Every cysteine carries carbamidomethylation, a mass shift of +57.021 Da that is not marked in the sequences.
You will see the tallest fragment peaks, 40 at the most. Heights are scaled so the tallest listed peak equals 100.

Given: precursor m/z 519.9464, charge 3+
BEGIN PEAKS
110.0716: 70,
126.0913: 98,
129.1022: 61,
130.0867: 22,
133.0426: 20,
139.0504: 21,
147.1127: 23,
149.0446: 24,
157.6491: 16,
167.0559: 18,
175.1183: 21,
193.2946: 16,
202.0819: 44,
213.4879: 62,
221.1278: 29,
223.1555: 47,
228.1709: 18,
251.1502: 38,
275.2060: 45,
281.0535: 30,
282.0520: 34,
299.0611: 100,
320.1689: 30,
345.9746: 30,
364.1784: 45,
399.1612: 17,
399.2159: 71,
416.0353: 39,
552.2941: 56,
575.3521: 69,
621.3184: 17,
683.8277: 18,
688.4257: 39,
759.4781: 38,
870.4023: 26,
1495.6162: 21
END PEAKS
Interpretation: HIMK[Acetyl]SCAISNVKK (firm, 99%)
Chemical formula: C66H116N20O19S2
Theoretical neutral mass: 1556.8167 Da
Precursor mass error: +0.4 ppm
Bonds covered: 8 of 12
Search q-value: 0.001
Protein: Cytosolic 10-formyltetrahydrofolate dehydrogenase (ALDH1L1, O75891)
Residues: 657-669
Stretches of unproven order: H1-I2, M3-K4, S9-V11
Labelled peaks: immonium H at 110.0716; immonium K(ac)-NH3 at 126.0913; y_1-H2O+ at 129.1022; y_1-NH3+ at 130.0867; immonium C(cam) at 133.0426; y_1+ at 147.1127; internal SN at 202.0819; a_2+ at 223.1555; internal VK at 228.1709; b_2+ at 251.1502; y_2+ at 275.2060; b_5++ at 320.1689; b_3-H2O+ at 364.1784; b_4+ at 552.2941; y_5+ at 575.3521; b_5-H2O+ at 621.3184; y_6+ at 688.4257; y_7+ at 759.4781; b_7+ at 870.4023

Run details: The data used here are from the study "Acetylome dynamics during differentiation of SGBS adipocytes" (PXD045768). Biological source: Homo sapiens. The enzyme used for digestion was trypsin. MS instrument: Q Exactive HF.